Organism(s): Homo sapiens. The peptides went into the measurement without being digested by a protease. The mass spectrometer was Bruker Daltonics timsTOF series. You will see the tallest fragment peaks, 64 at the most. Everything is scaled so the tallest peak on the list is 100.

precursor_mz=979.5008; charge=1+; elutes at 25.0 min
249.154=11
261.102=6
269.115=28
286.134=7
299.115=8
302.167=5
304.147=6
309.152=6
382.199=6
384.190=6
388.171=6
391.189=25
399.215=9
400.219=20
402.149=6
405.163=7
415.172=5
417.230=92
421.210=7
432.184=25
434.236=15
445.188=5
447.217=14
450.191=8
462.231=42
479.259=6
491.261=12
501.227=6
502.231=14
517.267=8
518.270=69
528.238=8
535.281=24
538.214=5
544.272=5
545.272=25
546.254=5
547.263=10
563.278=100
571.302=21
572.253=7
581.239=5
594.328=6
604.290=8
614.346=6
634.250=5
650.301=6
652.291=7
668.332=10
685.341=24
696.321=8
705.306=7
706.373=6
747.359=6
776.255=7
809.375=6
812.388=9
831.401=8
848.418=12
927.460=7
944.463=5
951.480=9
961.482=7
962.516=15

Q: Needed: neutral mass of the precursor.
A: (m/z − 1.00728) × 1 = 978.494 Da.

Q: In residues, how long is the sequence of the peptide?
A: Length: 9 residues.

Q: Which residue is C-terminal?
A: Residue: leucine or isoleucine (L/I).

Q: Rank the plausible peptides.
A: YINATPSTL, probability 99%

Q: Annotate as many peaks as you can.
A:
a(2): 249.154
TPS internal: 286.134
y(3)-H2O: 302.167
NATP internal: 384.190
b(3): 391.189
y(4)-H2O: 399.215
INAT internal: 400.219
y(4): 417.230
a(4): 434.236
b(4): 462.231
y(5): 518.270
a(5): 535.281
b(5)-H2O: 545.272
b(5)-NH3: 546.254
b(5): 563.278
y(6)-H2O: 571.302
y(7)-H2O: 685.341
b(7): 747.359
b(8): 848.418
precursor-H2O: 961.482

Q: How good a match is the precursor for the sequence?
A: Theoretical m/z 979.5095; mass error -8.9 ppm.